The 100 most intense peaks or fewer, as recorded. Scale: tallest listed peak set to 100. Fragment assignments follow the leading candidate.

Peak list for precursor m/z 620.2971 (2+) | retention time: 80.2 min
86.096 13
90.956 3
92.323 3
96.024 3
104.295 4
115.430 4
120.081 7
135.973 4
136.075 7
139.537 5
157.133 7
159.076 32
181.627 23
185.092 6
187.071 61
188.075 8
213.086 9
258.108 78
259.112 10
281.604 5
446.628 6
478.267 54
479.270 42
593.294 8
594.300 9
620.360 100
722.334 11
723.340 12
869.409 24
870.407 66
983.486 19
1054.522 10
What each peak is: {"478.267": "y(4)", "593.294": "y(5)", "722.334": "y(6)", "869.409": "y(7)", "187.071": "b(2)", "258.108": "b(3)", "159.076": "a(2)", "185.092": "internal PS", "213.086": "internal DP", "86.096": "immonium L/I", "120.081": "immonium F", "188.075": "b(2) 13C", "259.112": "b(3) 13C"}
Sequences that fit: {"DAALFEDPSFK": 0.99}
Mods: none
Chemical formula: C57H82N12O19
Bond coverage: 6 of 10
Observed mass: 1238.580 Da

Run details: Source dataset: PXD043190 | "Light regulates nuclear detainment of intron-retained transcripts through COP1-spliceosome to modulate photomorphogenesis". Organism of origin: Arabidopsis thaliana. Experimental condition: genotype: DCS2 overexpression (YFP tag); treatment: immunoprecipitation bait DCS2 (YFP tag). Peptides were generated by digestion with trypsin. The fragmentation method was HCD, and the measurements were made on Orbitrap Fusion.